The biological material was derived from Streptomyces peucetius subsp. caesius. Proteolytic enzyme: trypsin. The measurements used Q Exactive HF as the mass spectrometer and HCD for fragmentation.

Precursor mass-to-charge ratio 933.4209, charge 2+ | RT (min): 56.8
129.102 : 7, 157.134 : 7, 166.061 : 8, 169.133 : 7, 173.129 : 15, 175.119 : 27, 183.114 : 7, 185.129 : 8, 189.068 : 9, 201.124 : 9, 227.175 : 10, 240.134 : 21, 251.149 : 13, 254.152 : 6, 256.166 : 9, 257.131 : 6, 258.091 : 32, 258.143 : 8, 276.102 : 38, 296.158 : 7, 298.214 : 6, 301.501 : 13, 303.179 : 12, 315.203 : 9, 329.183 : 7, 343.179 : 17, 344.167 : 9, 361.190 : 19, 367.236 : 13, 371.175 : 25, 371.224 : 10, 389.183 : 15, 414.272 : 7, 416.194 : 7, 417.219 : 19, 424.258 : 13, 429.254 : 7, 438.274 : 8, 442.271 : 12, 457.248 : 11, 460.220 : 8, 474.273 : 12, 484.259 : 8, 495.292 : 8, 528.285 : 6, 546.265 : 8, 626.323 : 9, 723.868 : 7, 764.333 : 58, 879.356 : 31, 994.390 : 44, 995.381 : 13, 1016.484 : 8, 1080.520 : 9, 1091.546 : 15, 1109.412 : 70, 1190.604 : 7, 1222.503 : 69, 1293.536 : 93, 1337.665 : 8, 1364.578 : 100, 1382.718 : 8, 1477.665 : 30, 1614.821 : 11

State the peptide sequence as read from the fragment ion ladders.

The precursor appears at m/z 933.4209 with charge 2+; its neutral mass is 1864.827 Da.

y series, C-terminal residue first, counted from water plus a proton (19.018):
y1 175.119: +156.101 = R
y2 303.179: +128.060 = Q
y3 417.219: +114.040 = N
y4 546.265: +129.046 = E
y6 764.333: +218.068 = a gap, perhaps A + M(+15.99), or M + S
y7 879.356: +115.023 = D
y8 994.390: +115.034 = D
y9 1109.412: +115.022 = D
y10 1222.503: +113.091 = L/I
y11 1293.536: +71.033 = A
y12 1364.578: +71.042 = A
y13 1477.665: +113.087 = L/I
Mass difference, last y ion to MH+: 388.17 = a gap that this step does not resolve

b ions in order from the N-terminus, measured from a proton (1.007):
b2 189.068: +188.061 = a gap, perhaps G + M, or S + T
b3 276.102: +87.034 = S
b4 389.183: +113.081 = L/I

That gives <gap 188.061>SLLAALDDD<gap 218.068>ENQR; these steps do not settle the rest. L = Leu or Ile.

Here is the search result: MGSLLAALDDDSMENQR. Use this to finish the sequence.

MG accounts for the 188.061 gap (calc. 188.062).
SM accounts for the 218.068 gap (calc. 218.073).
Calculated mass 1864.830 Da; observed 1864.827 Da.

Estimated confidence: 99%
Peak labels: 157.13 is internal LA-CO | 173.13 is internal SL-CO | 175.12 is y1 | 183.11 is internal SL-H2O | 185.13 is internal LA | 189.07 is b2 | 201.12 is internal SL | 227.18 is internal LL | 240.13 is internal GSL-H2O | 256.17 is internal LAA | 258.09 is b3-H2O | 258.14 is internal GSL | 276.10 is b3 | 298.21 is internal LLA | 303.18 is y2 | 361.19 is a4 | 371.18 is b4-H2O | 389.18 is b4 | 417.22 is y3 | 484.26 is b5-H2O | 546.27 is y4 | 626.32 is b7-H2O | 764.33 is y6 | 879.36 is y7 | 994.39 is y8 | 1109.41 is y9 | 1222.50 is y10 | 1293.54 is y11 | 1364.58 is y12 | 1477.67 is y13